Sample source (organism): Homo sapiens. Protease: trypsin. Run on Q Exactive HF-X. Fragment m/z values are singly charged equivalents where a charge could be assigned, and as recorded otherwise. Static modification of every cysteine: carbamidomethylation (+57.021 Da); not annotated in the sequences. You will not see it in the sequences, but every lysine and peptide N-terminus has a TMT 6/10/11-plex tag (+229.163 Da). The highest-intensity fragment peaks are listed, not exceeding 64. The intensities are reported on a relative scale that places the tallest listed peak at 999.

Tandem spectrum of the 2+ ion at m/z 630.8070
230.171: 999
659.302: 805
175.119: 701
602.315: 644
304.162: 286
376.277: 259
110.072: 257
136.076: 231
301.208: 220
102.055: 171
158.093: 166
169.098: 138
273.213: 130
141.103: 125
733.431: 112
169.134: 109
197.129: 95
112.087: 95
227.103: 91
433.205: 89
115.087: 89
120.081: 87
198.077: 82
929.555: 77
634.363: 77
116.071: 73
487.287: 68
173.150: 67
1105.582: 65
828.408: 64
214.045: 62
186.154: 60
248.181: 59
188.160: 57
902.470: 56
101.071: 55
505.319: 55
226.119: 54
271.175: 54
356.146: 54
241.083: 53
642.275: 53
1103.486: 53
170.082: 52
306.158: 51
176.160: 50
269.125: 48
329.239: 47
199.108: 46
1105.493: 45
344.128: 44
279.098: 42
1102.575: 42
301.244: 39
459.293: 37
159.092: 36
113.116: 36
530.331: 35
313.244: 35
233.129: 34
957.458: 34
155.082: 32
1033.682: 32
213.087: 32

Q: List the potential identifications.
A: AWDPEEER
Reliability: secure

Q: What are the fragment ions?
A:
175.119	y1
304.162	y2
433.205	y3
659.302	y5
301.208	b1
487.287	b2
602.315	b3
828.408	b5
957.458	b6
158.093	y1-NH3
642.275	y5-NH3
273.213	a1
459.293	a2
199.108	internal-PE-CO
213.087	internal-DP
227.103	internal-PE
356.146	internal-PEE
102.055	immonium E
112.087	immonium R-NH3
159.092	immonium W
230.171	tag ion

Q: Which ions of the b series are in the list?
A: b1, b2, b3, b5 and b6.

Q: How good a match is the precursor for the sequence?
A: Against the calculated m/z of 630.8065, the error is +0.7 ppm.

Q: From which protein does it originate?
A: LIM and calponin homology domains-containing protein 1 (LIMCH1, Q9UPQ0), residues 767 to 774.